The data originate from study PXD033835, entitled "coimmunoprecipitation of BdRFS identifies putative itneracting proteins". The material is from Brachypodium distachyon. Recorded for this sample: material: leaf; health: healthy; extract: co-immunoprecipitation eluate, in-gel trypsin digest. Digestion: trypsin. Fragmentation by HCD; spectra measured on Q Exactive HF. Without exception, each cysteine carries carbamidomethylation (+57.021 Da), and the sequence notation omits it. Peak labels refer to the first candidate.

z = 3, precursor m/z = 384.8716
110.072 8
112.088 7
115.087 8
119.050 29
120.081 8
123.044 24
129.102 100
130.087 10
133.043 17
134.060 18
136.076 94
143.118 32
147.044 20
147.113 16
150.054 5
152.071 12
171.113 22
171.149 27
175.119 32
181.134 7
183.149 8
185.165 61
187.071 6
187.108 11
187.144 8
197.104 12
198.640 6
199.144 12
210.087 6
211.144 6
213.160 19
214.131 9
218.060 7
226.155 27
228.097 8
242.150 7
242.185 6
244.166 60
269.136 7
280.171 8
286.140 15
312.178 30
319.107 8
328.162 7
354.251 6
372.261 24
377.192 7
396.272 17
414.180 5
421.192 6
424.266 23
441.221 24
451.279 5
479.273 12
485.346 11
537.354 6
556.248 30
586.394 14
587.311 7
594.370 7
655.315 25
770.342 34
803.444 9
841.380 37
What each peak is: {"imm H": 110.07, "imm R-NH3": 112.09, "y1": 175.12, "a2": 185.17, "b2": 213.16, "VAD internal": 286.14, "y2": 312.18, "y5²⁺": 328.16, "y7²⁺": 421.19, "y3": 441.22, "y4": 556.25, "y5": 655.32, "y6": 770.34, "y7": 841.38}
Proposed sequence: IVVADVDEHR (0.99)
Molecular formula: C49H81N15O17
Calculated mass: 1151.5935 Da
Intensity explained: 29%
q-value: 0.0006
From protein: Enoyl reductase (ER) domain-containing protein (LOC100834423, I1I971)
Taxon: Brachypodium distachyon
Residues whose order the peaks leave open: I1-V2